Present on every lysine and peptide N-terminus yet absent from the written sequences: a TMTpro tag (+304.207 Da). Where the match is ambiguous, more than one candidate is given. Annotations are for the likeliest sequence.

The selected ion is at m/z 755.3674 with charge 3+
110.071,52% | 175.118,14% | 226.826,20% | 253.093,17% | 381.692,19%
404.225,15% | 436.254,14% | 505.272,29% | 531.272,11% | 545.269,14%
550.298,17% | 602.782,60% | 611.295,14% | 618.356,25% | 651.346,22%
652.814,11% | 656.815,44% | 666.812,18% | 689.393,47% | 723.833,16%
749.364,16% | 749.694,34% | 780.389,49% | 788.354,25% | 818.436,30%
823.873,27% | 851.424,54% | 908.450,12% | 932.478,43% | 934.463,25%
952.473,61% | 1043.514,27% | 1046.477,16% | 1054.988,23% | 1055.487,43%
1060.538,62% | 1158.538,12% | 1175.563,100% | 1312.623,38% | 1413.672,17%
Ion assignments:
175.118	y1
404.225	y4
505.272	y5
618.356	y6
689.393	y7
818.436	y8
932.478	y9
1060.538	y10
1175.563	y11
1312.623	y12
656.815	y12²⁺
1413.672	y13
436.254	b1
550.298	b2
651.346	b3
780.389	b4
851.424	b5
952.473	b6
545.269	b7²⁺
602.782	b8²⁺
666.812	b9²⁺
723.833	b10²⁺
788.354	b11²⁺
823.873	b12²⁺
1043.514	y10-NH3
1158.538	y11-NH3
934.463	b6-H2O
749.364	parent-H2O³⁺
749.694	parent-NH3³⁺
253.093	internal HD
110.071	immonium H
ID: MNTEATHDQNEALTTGAR, 0.99
Modifications: only the fixed ones | Elemental formula: C85[13C]7H151N27[15N]2O35S | Error: -0.9 ppm | Matched intensity: 86% | Bonds covered: 15 of 17 | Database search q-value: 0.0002 | Precursor neutral mass: 2263.080 Da | Stretches of unproven order: T15-A17

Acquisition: Peptides were generated by digestion with trypsin. The mass spectrometer used for acquisition was Orbitrap Fusion Lumos.